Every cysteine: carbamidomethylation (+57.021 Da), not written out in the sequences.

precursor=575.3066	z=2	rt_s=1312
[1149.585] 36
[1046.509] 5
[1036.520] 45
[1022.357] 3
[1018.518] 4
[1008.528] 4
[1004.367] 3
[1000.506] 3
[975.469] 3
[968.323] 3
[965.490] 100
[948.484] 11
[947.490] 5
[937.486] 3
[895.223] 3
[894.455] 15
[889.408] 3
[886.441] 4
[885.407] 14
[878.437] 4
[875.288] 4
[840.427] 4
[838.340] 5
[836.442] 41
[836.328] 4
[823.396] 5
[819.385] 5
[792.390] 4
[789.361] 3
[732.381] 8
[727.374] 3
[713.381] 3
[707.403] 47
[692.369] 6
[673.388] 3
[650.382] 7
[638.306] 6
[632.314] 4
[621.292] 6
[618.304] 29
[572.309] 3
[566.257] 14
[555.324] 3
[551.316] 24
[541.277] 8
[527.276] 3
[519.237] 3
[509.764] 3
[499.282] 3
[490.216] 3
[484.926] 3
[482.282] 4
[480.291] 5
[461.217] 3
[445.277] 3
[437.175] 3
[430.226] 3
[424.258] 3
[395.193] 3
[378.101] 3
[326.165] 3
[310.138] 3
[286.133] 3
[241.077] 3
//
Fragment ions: 551.316 (y5); 650.382 (y6 +V); 707.403 (y7 +G); 836.442 (y8 +E); 965.490 (y9 +E); 1036.520 (y10 +A); 840.427 (b9); 947.490 (y9-H2O); 1018.518 (y10-H2O); 509.764 (y10-H2O 2+)
Peptide candidates:
1. IAEEGVAGLYK [99%]
Modifications: none
Molecular formula: C52H84N12O17
Monoisotopic mass: 1148.6077 Da
Error: -7.9 ppm
Matched intensity: 49%
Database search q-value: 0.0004
From protein: Mitochondrial phosphate carrier protein (PDIGIT_LOCUS10053, A0A9W4ULP2)
Taxon: Periconia digitata
Residues the ladder does not order: A7-L9, Y10-K11

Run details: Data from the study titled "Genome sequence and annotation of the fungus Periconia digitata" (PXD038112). This one is from Periconia digitata. Conditions of this sample: strain: Y3 (CNCM I-4278); material: mycelium. The digesting enzyme was trypsin. Spectra from timsTOF Pro.